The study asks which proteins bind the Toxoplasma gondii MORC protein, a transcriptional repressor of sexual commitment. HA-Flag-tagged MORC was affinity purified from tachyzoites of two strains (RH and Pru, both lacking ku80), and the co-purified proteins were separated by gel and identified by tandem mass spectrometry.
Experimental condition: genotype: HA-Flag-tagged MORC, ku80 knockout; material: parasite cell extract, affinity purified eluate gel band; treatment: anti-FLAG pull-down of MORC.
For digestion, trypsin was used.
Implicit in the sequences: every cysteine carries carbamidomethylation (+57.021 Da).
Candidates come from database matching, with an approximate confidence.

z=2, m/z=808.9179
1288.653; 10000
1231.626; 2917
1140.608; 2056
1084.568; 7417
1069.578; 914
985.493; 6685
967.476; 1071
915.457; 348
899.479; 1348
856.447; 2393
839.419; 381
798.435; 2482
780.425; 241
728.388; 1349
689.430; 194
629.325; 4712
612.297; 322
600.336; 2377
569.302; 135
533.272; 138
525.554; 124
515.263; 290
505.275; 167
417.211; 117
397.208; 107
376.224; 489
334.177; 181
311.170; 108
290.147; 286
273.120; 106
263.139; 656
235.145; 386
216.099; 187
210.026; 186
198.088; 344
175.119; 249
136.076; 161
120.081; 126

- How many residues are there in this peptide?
  The peptide has 15 residues.

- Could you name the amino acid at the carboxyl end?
  Arginine (R).

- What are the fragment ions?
  175.119 y1; 290.147 y2; 629.325 y5; 728.388 y6; 856.447 y7; 985.493 y8; 1084.568 y9; 1231.626 y10; 1288.653 y11; 216.099 b3; 533.272 b6; 273.120 y2-NH3; 612.297 y5-NH3; 839.419 y7-NH3; 967.476 y8-H2O; 198.088 b3-H2O; 311.170 b4-H2O; 515.263 b6-H2O; 505.275 a6; 120.081 Imm-F

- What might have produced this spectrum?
  - GSALGFVEQVPLEDR 99%

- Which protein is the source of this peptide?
  Cell division protein, putative (BN1205_074980, A0A0F7UWQ2, Toxoplasma gondii), residues 758 to 772.

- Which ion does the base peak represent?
  The signal at m/z 1288.653 is annotated y11: the last 11 residues (GFVEQVPLEDR), charge 1+.

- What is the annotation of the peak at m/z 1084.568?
  The annotation at m/z 1084.568 is y9, which stands for the last 9 residues (VEQVPLEDR), charge 1+.